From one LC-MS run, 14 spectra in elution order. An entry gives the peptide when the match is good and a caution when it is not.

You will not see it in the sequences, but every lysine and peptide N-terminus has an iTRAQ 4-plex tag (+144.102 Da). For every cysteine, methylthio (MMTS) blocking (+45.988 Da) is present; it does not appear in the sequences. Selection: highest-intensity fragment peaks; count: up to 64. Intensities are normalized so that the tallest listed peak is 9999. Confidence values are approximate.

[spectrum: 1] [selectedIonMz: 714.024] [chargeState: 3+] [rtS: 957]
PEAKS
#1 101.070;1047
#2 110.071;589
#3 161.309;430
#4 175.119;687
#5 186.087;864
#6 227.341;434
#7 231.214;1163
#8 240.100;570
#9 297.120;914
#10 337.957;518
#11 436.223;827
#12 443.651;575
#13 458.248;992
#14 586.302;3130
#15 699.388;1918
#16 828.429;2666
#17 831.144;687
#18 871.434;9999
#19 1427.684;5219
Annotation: y1 175.119, y8 871.434, y8²⁺ 436.223, b3 458.248, b4 586.302, b5 699.388, b6 828.429, int. GQ 186.087, Q immonium 101.070
Peptide matches:
1. QGQQLEQGQQPGQGQQTR 0.90
Calculated monoisotopic mass: 2139.0539 Da
Observed mass: 2139.050 Da
Order taken from the database: Q1-Q3, Q7-Q10, P11-T17

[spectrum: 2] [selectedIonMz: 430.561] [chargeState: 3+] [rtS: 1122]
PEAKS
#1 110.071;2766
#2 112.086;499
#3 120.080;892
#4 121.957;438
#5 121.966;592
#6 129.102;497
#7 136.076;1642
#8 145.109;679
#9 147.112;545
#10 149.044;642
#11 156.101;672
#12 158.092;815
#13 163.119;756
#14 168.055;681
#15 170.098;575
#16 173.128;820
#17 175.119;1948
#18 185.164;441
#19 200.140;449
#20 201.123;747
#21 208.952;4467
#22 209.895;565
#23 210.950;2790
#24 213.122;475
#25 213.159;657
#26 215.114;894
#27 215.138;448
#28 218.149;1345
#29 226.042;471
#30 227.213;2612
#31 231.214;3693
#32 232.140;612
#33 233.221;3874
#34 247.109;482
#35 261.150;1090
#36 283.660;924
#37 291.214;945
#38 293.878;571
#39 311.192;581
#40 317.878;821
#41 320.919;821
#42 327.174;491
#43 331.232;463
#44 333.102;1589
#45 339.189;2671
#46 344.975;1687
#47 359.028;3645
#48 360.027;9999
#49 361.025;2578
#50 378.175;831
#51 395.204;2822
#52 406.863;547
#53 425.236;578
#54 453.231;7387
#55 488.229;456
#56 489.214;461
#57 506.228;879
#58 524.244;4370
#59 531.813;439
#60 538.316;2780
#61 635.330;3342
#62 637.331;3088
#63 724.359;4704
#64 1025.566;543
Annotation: y1 175.119, y2 232.140, y3 395.204, y4 524.244, y5 637.331, y6 724.359, b2 339.189, b2²⁺ 170.098, b3 453.231, b4²⁺ 283.660, b5²⁺ 327.174, y1-NH3 158.092, y2-NH3 215.114, y3-NH3 378.175, y4-H2O 506.228, b5-H2O 635.330, a2 311.192, a3 425.236, int. LS-CO 173.128, int. LS 201.123, H immonium 110.071, R-NH3 immonium 112.086, Y immonium 136.076, whole tag 145.109
Peptide matches:
1. GHNLSLEYGR 0.99
Calculated monoisotopic mass: 1288.6646 Da
Observed mass: 1288.661 Da
Order taken from the database: G1-H2

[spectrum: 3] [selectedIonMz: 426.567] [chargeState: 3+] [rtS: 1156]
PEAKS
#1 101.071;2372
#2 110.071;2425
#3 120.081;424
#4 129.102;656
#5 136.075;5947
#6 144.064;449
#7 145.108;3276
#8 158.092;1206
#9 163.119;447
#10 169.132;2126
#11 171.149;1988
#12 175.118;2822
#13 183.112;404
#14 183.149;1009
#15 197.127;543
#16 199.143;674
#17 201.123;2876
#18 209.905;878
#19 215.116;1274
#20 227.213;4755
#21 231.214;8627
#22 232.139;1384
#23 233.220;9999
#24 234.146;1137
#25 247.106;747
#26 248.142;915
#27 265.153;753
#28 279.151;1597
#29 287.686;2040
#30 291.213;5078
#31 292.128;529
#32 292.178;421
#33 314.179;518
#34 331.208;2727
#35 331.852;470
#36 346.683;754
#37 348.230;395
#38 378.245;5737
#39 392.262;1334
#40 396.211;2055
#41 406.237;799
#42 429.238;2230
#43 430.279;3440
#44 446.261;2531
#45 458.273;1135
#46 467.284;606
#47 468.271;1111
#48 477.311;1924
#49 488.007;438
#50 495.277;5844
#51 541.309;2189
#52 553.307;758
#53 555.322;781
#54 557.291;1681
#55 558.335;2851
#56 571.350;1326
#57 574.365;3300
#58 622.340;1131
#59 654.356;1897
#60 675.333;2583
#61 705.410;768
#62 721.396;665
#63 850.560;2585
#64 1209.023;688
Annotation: y1 175.118, y2 232.139, y3 331.208, y4 430.279, y5 558.335, y6 721.396, b1 292.178, b2 429.238, b3 557.291, b3²⁺ 279.151, y1-NH3 158.092, y2-NH3 215.116, y3-NH3 314.179, y5-NH3 541.309, Q immonium 101.071, H immonium 110.071, F immonium 120.081, Y immonium 136.075, whole tag 145.108
Peptide matches:
1. FHQYQVVGR 0.99
Calculated monoisotopic mass: 1276.6798 Da
Observed mass: 1276.679 Da
Order taken from the database: none
Likely also present: HNVPIPVSK [z=3] - y1 291.213, y2 378.245, b2 396.211, y3 477.311, b3 495.277, y4 574.365, b5 705.410

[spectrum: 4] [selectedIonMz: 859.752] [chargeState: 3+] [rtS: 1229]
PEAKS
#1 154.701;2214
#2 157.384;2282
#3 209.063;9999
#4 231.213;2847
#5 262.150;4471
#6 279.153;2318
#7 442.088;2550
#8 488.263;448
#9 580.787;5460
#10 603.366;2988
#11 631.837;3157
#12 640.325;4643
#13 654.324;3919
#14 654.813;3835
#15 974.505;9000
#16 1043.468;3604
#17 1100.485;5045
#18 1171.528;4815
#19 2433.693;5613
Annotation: y8 1043.468, y9 1100.485, y10 1171.528, b3 603.366, b6 974.505, b8²⁺ 580.787, b9²⁺ 654.324
Peptide matches:
1. AKDQQDEGFVAGPEQQEQER 0.90
Calculated monoisotopic mass: 2576.2347 Da
Observed mass: 2576.234 Da
Order taken from the database: A1-D3, Q4-D6, E7-G8, P13-R20

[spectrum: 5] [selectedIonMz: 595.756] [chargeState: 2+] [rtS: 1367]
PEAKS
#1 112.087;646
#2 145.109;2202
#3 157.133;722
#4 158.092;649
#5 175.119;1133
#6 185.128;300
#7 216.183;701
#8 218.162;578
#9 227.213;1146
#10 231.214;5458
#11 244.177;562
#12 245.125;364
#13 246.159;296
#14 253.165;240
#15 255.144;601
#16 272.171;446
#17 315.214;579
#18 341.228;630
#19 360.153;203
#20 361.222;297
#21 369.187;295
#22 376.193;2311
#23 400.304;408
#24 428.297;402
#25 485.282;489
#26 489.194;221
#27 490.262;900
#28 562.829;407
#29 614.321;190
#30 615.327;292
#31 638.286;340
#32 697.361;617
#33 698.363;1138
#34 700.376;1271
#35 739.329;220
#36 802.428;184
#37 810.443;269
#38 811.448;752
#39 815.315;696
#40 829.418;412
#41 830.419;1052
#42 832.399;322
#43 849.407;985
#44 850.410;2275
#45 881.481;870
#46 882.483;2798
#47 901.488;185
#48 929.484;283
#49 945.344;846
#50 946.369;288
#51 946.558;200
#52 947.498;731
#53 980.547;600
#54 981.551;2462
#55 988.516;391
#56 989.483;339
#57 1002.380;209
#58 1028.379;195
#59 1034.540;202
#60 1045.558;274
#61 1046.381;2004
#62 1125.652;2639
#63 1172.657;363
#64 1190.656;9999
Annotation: y1 175.119, y4 376.193, y6 638.286, y7 739.329, y9 945.344, b1 246.159, b6 815.315, y1-NH3 158.092, a1 218.162, R-NH3 immonium 112.087, whole tag 145.109
Peptide matches:
1. TGCTFDGSGR 0.90
Calculated monoisotopic mass: 1189.4978 Da
Observed mass: 1189.497 Da
Order taken from the database: G2-C3, F5-D6, G7-G9

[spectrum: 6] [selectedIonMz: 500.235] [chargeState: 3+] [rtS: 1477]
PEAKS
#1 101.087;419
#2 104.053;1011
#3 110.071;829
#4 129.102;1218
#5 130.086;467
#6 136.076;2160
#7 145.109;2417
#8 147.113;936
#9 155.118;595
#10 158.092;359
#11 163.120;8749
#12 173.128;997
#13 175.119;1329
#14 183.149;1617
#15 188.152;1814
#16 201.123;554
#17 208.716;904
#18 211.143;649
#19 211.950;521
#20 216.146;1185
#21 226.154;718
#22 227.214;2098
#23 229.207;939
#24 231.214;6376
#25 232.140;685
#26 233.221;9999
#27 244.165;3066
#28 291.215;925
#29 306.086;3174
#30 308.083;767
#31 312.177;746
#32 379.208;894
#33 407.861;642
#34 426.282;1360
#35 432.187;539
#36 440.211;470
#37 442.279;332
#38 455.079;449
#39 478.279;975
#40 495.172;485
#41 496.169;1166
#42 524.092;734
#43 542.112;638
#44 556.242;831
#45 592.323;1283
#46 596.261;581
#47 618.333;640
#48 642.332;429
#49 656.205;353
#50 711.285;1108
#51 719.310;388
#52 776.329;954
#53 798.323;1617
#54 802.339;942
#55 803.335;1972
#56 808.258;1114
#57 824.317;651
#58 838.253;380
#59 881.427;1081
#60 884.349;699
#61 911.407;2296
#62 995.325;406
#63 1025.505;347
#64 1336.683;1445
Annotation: y1 175.119, y2 312.177, y4 556.242, y5 719.310, y6 776.329, b1 232.140, b2 379.208, b3 478.279, b4 592.323, y1-NH3 158.092, M immonium 104.053, H immonium 110.071, Y immonium 136.076, whole tag 145.109
Peptide matches:
1. SFVNMGYDEHR 0.90
Calculated monoisotopic mass: 1497.6792 Da
Observed mass: 1497.683 Da
Order taken from the database: D8-E9

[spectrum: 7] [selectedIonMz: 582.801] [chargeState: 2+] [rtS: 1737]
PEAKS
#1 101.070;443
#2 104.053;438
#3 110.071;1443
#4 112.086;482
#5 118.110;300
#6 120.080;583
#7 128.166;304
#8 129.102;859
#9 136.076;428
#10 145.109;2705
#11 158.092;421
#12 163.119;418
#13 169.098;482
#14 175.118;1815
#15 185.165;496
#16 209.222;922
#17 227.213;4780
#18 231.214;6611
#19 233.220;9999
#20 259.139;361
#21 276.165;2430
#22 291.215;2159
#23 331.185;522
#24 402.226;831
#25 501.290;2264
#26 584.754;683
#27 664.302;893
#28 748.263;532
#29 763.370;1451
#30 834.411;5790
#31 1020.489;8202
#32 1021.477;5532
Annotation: y1 175.118, y2 276.165, y5 664.302, y6 763.370, y7 834.411, b1 331.185, b2 402.226, b3 501.290, y1-NH3 158.092, y2-NH3 259.139, Q immonium 101.070, M immonium 104.053, R-NH3 immonium 112.086, whole tag 145.109
Peptide matches:
1. WAVMQETR 0.99
Calculated monoisotopic mass: 1163.5879 Da
Observed mass: 1163.587 Da
Order taken from the database: M4-E6

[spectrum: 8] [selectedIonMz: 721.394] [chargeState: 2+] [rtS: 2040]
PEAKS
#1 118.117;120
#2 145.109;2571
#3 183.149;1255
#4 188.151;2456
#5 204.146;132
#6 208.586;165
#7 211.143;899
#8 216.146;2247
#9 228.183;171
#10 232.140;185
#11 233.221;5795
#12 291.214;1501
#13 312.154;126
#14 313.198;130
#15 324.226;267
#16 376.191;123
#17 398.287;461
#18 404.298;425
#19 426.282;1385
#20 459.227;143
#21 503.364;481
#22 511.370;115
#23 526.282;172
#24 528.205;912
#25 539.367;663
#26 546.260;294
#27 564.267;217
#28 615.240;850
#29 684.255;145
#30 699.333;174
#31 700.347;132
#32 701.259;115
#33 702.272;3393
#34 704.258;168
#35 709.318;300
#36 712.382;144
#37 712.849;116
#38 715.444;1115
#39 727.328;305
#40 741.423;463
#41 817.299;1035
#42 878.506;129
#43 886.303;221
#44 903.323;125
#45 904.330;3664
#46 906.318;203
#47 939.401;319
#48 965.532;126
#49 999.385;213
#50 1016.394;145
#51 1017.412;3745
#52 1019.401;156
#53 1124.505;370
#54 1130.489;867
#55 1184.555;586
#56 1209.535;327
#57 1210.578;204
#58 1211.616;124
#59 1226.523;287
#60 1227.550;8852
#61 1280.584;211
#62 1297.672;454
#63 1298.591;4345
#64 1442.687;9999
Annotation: y1 291.214, y2 404.298, y3 503.364, y5 715.444, y6 878.506, y7 965.532, b1 232.140, b3 376.191, b5 564.267, b6 727.328, b8 939.401, b4-H2O 459.227, b5-H2O 546.260, b6-H2O 709.318, a1 204.146, precursor-H2O²⁺ 712.382, whole tag 145.109
Peptide matches:
1. SSGTSYPDVLK 0.90
Calculated monoisotopic mass: 1440.7704 Da
Observed mass: 1440.773 Da
Order taken from the database: S2-G3, P7-D8

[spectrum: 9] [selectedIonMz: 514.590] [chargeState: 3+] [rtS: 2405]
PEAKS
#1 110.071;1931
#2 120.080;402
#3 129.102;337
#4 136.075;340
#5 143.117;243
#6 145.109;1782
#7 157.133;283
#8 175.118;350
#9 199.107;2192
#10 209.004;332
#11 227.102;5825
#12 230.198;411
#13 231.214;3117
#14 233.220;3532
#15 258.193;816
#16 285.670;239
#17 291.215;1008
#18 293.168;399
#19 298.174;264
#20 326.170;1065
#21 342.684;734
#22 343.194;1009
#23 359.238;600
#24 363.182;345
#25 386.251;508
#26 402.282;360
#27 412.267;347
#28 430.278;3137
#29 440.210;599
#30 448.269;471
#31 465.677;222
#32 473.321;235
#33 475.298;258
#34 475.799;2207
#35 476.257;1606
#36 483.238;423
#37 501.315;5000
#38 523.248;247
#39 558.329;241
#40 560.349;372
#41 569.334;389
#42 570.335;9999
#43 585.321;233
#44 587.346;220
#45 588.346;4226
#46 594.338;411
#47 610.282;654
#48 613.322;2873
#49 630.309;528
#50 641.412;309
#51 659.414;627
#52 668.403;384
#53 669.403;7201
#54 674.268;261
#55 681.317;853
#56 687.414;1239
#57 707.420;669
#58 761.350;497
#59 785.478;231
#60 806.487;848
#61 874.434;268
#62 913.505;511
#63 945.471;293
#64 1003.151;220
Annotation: y1 291.215, y2 440.210, y4 674.268, b2 363.182, b3 476.257, b4 613.322, b5²⁺ 342.684, y3-CH4SO 523.248, y4-CH4SO 610.282, y5-CH4SO 681.317, a3 448.269, H immonium 110.071, whole tag 145.109
Peptide matches:
1. MSLHALASM(+15.99)CK 0.90
Calculated monoisotopic mass: 1540.7478 Da
Observed mass: 1540.748 Da
Order taken from the database: M1-S2, L6-A7, S8-M9

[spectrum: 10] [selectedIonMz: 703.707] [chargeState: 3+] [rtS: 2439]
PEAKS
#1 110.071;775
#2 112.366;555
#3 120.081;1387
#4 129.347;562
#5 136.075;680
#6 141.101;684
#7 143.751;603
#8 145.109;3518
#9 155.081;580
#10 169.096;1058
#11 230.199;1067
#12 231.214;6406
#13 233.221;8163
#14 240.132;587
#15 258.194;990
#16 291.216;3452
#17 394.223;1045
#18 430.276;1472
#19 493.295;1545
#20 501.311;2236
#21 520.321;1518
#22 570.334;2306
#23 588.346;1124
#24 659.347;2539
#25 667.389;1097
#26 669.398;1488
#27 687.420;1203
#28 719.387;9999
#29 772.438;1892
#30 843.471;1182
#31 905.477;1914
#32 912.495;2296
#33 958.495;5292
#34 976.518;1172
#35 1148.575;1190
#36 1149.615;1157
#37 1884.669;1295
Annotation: y1 291.216, y3 520.321, y4 667.389, y7 912.495, b1 258.194, b5 659.347, b6 772.438, b7 843.471, b8 958.495, a1 230.199, int. PAA 240.132, F immonium 120.081, whole tag 145.109
Peptide matches:
1. LGSQELADPAAGSTFTQK 0.99
Calculated monoisotopic mass: 2108.0993 Da
Observed mass: 2108.099 Da
Order taken from the database: G2-E5, P9-A11, G12-T14, T16-Q17

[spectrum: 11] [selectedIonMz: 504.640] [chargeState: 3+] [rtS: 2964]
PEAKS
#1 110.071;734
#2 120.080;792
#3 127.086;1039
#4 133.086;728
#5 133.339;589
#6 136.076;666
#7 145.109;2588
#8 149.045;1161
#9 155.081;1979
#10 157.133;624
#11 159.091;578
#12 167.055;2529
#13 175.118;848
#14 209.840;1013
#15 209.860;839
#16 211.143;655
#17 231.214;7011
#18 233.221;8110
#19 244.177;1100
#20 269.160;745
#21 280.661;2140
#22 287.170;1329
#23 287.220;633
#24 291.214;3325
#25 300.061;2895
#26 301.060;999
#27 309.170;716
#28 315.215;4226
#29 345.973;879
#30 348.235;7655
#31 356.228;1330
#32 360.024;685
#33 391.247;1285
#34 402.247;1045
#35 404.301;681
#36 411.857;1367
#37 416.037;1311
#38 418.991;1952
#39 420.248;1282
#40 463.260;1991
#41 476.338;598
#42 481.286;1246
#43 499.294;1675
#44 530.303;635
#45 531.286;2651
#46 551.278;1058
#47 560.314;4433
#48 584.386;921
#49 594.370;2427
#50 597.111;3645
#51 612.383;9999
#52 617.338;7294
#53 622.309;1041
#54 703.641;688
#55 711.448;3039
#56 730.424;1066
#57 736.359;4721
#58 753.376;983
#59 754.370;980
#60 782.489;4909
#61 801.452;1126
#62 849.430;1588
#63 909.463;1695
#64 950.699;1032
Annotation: y1 291.214, y2 348.235, y3 463.260, y4 560.314, y4²⁺ 280.661, y5 617.338, y5²⁺ 309.170, y6 730.424, y7 801.452, b2 315.215, b4 499.294, b5 612.383, b6 711.448, b7 782.489, b4-H2O 481.286, b5-H2O 594.370, a2 287.220, a5 584.386, int. GP-CO 127.086, int. GP 155.081, int. IP 211.143, whole tag 145.109
Peptide matches:
1. GIPSLVAIGPDGK 0.99
Calculated monoisotopic mass: 1510.8963 Da
Observed mass: 1510.898 Da
Order taken from the database: G1-I2, P3-S4

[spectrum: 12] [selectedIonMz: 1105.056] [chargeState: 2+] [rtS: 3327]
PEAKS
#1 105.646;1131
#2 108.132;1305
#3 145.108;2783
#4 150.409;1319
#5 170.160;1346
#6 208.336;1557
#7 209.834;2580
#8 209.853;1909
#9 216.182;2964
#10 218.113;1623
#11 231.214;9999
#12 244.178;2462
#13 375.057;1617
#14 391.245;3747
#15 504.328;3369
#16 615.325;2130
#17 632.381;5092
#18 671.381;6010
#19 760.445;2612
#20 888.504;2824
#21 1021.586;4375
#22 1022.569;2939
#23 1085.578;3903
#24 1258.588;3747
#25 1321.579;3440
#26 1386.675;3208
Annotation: y6 671.381, y10 1085.578, b1 244.178, b2 391.245, b3 504.328, b4 632.381, b5 760.445, b6 888.504, a1 216.182, whole tag 145.108
Peptide matches:
1. VFLQQQCSPVAM(+15.99)PQSLAR 0.90
Calculated monoisotopic mass: 2208.0975 Da
Observed mass: 2208.097 Da
Order taken from the database: C7-S8, P9-M12, P13-R18

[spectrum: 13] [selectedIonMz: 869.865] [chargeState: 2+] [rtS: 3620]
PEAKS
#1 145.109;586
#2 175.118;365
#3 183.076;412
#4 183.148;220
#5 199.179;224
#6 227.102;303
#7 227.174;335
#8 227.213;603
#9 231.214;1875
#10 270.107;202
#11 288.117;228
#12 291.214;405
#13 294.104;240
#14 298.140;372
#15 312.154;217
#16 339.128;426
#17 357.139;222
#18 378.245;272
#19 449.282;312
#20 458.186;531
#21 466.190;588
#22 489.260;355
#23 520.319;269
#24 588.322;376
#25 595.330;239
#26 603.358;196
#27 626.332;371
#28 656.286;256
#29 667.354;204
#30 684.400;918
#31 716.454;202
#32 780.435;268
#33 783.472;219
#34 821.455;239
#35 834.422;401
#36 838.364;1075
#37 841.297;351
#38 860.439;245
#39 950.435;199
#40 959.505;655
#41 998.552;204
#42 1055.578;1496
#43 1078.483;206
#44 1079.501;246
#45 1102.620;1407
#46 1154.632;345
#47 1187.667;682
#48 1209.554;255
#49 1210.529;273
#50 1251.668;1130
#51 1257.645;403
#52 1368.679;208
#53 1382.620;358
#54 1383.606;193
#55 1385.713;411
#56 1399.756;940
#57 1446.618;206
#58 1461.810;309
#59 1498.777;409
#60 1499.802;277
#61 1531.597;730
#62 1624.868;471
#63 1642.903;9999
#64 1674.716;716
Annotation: y1 175.118, b1 294.104, b3 466.190, b6 841.297, whole tag 145.109
Peptide matches:
1. CTAMEDFM(+15.99)QGMLR 0.45
2. CTAMEDFMQGM(+15.99)LR 0.40
Observed mass: 1737.715 Da

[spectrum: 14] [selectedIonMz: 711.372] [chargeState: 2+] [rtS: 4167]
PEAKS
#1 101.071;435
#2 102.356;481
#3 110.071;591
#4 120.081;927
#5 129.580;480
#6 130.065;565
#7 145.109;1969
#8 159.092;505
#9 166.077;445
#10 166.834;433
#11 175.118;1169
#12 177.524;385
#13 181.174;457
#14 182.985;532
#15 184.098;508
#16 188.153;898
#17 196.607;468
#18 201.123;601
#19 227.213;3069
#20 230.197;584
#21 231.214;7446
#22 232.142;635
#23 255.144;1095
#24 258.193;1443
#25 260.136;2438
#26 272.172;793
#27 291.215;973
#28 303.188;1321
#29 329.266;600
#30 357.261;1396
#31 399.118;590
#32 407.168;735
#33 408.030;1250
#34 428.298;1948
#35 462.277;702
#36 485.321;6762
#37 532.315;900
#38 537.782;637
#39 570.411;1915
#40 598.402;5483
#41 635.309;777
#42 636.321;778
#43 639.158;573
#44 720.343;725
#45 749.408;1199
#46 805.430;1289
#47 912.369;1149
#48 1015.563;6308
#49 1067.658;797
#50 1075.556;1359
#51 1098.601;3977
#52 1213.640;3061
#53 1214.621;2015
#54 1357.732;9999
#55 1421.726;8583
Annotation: y1 175.118, y2 272.172, y4 532.315, y6 805.430, y8 1015.563, b1 260.136, b2 407.168, y2-NH3 255.144, y9-CH4SO 1098.601, a1 232.142, precursor 1421.726, F immonium 120.081, W immonium 159.092, whole tag 145.109
Peptide matches:
1. DM(+15.99)PLSWIFPR 0.99
Calculated monoisotopic mass: 1420.7295 Da
Observed mass: 1420.729 Da
Order taken from the database: P3-L4, S5-W6, I7-F8

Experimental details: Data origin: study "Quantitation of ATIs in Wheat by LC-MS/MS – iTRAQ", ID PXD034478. Organisms in this study: Triticum aestivum and Triticum turgidum subsp. durum. Flour extracted with 50% 1-propanol/Tris/DTT (total extractable protein), acetone precipitation, trypsin digestion, iTRAQ 4-plex labelling, high-pH RP fractionation into 12 fractions, nanoLC on PepMap C18 with Q Exactive HF DDA. Sample details: material: wholemeal flour (grain); extract: total extractable protein (50% 1-propanol, Tris-HCl, DTT), tryptic peptides; itraq mix: control cultivar (114, 116) and ATI-silenced line (115, 117). For digestion, trypsin was used. Instrument | Q Exactive HF.